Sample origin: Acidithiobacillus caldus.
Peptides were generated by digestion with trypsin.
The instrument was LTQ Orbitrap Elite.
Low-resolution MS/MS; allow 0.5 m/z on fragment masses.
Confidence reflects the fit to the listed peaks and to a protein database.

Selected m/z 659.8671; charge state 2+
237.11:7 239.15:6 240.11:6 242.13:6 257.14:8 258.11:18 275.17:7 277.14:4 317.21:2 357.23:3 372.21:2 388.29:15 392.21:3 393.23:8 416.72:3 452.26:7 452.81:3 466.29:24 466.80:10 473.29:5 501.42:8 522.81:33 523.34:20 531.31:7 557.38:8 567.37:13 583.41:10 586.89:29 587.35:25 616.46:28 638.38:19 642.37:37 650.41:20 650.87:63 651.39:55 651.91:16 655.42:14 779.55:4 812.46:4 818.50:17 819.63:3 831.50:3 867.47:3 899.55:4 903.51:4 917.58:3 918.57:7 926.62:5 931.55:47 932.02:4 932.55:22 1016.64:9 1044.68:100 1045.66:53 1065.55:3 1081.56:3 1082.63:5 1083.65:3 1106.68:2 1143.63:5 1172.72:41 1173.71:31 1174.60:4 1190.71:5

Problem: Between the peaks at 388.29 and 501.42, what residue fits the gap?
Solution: Difference 113.13, in line with leucine or isoleucine (L/I) (residue mass 113.08).

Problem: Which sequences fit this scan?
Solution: VHRFDYLLQK [99%]

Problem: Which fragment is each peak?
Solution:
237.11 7 b2+
239.15 6 unassigned
240.11 6 unassigned
242.13 6 unassigned
257.14 8 unassigned
258.11 18 unassigned
275.17 7 y2+
277.14 4 unassigned
317.21 2 unassigned
357.23 3 unassigned
372.21 2 unassigned
388.29 15 y3+
392.21 3 unassigned
393.23 8 b3+
416.72 3 unassigned
452.26 7 unassigned
452.81 3 unassigned
466.29 24 b7++
466.80 10 unassigned
473.29 5 unassigned
501.42 8 y4+
522.81 33 b8++
523.34 20 b4-NH3+
531.31 7 unassigned
557.38 8 unassigned
567.37 13 unassigned
583.41 10 unassigned
586.89 29 b9++
587.35 25 unassigned
616.46 28 unassigned
638.38 19 b5-NH3+
642.37 37 unassigned
650.41 20 unassigned
650.87 63 prec-H2O++
651.39 55 unassigned
651.91 16 unassigned
655.42 14 b5+
779.55 4 y6+
812.46 4 unassigned
818.50 17 b6+
819.63 3 b6+ isotope
831.50 3 unassigned
867.47 3 unassigned
899.55 4 unassigned
903.51 4 unassigned
917.58 3 unassigned
918.57 7 unassigned
926.62 5 y7+
931.55 47 b7+
932.02 4 unassigned
932.55 22 unassigned
1016.64 9 a8+
1044.68 100 b8+
1045.66 53 b8+ isotope
1065.55 3 unassigned
1081.56 3 unassigned
1082.63 5 y8+
1083.65 3 y8+ isotope
1106.68 2 unassigned
1143.63 5 unassigned
1172.72 41 b9+
1173.71 31 b9+ isotope
1174.60 4 unassigned
1190.71 5 unassigned